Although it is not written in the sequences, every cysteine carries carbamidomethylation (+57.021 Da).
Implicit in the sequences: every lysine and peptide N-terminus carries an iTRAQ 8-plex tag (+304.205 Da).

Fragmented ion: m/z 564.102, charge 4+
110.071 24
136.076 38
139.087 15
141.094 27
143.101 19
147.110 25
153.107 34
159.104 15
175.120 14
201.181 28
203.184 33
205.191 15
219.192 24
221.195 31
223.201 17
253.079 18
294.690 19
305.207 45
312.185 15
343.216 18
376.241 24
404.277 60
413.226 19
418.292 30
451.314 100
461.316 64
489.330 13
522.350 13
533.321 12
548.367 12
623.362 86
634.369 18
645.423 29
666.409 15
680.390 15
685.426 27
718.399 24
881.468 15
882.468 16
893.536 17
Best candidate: AIKPTLGLIDPLHTR
Confidence: 90%
Modifications: only the fixed ones | Chemical formula: C89[13C]14H177N27[15N]2O26 | Matched intensity: 24% | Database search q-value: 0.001 | Measured neutral mass: 2252.379 Da
Explained peaks:
ion	m/z
immonium H	110.071
y1	175.120
y5++	312.185
y3	413.226
b3++	461.316
b2	489.330
y5	623.362
b7++	645.423

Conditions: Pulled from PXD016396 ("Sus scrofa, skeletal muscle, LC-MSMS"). The sample material stems from Sus scrofa domesticus. Experimental condition: run type: fraction series; strain: Duroc x Landrace x Large White crossbred; material: longissimus dorsi skeletal muscle; multiplexed diets: control (1.31% lysine), lysine deficiency (0.83% lysine), lysine rescue, pooled reference; fraction: 12. The peptides result from digestion with trypsin. Fragmentation was carried out by HCD, with Orbitrap Fusion as the instrument.